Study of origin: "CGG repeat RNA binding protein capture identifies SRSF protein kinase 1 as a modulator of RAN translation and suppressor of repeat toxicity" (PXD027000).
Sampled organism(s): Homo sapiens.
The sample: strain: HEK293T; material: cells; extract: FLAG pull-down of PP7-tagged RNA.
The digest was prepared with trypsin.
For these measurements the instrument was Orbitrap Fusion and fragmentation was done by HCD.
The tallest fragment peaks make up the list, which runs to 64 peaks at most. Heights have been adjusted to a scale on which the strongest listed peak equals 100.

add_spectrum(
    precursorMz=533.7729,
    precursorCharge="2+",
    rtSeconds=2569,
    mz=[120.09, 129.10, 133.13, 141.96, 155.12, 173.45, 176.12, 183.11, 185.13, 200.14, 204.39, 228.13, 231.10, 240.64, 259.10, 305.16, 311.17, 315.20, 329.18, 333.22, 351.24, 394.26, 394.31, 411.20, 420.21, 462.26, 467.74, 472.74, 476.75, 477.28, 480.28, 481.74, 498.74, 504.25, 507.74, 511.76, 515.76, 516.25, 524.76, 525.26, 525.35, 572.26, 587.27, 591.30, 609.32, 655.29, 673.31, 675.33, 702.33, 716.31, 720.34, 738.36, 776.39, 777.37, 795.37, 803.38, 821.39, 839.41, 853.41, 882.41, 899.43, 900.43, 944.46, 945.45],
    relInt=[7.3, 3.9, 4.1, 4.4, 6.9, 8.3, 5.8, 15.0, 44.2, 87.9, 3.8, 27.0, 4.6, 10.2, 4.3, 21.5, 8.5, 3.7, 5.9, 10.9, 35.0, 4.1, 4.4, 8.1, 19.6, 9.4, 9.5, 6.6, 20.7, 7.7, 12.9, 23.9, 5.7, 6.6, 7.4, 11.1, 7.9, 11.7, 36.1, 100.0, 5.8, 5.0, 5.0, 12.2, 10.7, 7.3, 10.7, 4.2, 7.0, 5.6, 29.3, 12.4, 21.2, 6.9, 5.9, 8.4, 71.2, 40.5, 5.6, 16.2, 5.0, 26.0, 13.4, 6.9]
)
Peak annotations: y1 at 185.13, y2 at 351.24, y3 at 480.28, y4 at 609.32, y4++ at 305.16, y5 at 738.36, y6 at 839.41, y6++ at 420.21, y7++ at 476.75, b2 at 228.13, b3 at 329.18, b5 at 587.27, b6 at 716.31, b7 at 882.41, y6-H2O++ at 411.20, y7-H2O++ at 467.74, b3-H2O at 311.17, a2 at 200.14, p-H2O++ at 524.76, p-NH3++ at 525.26, int. TE at 231.10
Assignment: NLTEEER(+10)R(+10) (0.99)
Modifications: a heavy SILAC label on R7 and a heavy SILAC label on R8
Bond coverage: 7 of 7
From protein: Microfibrillar-associated protein 1 (MFAP1, P55081)
Taxon: Homo sapiens